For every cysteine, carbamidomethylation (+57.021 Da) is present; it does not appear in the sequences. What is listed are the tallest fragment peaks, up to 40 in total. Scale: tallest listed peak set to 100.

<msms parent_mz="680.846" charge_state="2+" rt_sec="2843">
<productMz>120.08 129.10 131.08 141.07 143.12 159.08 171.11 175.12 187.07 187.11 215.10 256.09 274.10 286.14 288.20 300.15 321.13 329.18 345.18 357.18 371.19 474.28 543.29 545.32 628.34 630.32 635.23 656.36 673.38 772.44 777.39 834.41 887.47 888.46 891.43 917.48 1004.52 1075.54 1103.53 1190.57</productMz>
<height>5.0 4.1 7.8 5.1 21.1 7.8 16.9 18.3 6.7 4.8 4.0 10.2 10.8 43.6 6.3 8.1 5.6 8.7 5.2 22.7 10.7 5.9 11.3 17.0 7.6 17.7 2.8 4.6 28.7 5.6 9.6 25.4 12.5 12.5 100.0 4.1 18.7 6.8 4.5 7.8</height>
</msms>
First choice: AVDALGGFSPAAER (confidence 0.99)
Explained intensity: 68%
Backbone bonds with an ion: 9 of 13
Protein: Thioredoxin reductase (RAM_21455, A0A9R0NY33)
Position in protein: 294-307
Residues the ladder does not order: A1-V2, P10-E13
Fragment ions:
120.08  F immonium
143.12  a2
159.08  int. DA-CO
171.11  b2
175.12  y1
187.07  int. DA
187.11  int. VD-CO
215.10  int. VD
286.14  b3
300.15  int. DAL
329.18  a4
357.18  b4
543.29  y5
630.32  y6
777.39  y7
834.41  y8
891.43  y9
1004.52  y10
1075.54  y11
1190.57  y12

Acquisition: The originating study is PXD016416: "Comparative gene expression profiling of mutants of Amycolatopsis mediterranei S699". The sample is from Amycolatopsis mediterranei S699. Experimental condition: material: cells. Protease used: trypsin. MS instrument: Q Exactive.